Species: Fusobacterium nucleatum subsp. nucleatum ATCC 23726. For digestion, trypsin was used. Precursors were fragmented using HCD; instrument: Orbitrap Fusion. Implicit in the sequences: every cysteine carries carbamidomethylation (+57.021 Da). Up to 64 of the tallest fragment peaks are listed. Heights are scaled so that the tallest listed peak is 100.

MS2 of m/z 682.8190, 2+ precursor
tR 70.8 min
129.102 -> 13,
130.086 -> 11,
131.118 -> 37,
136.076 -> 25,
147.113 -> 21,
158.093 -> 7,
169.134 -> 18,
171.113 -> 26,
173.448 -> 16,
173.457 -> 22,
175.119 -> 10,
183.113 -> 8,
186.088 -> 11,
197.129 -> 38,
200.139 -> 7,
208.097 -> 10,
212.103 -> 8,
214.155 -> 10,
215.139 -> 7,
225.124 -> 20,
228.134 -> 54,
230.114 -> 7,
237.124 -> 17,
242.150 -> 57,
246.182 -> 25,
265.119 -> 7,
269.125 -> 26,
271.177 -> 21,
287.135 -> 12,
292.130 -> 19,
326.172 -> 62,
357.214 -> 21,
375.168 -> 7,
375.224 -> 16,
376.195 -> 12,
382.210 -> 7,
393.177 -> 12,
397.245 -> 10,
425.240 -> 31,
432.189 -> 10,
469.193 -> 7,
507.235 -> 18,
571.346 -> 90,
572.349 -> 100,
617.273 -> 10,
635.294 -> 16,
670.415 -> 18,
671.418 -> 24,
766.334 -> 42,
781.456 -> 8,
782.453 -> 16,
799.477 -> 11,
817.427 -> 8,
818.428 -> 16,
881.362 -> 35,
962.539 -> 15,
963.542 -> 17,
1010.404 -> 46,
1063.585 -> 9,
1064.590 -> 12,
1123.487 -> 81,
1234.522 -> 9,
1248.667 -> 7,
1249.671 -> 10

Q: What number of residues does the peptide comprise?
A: It contains 11 residues.

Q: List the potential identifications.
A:
1. LQLEDMQMSNR	firm

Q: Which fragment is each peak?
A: 158.093 (y1-NH3), 175.119 (y1), 214.155 (a2), 225.124 (b2-NH3), 242.150 (b2), 376.195 (y3), 507.235 (y4), 635.294 (y5), 766.334 (y6), 881.362 (y7), 1010.404 (y8), 1123.487 (y9), 1234.522 (y10-NH3)

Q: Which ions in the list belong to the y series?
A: y1, y3, y4, y5, y6, y7, y8 and y9.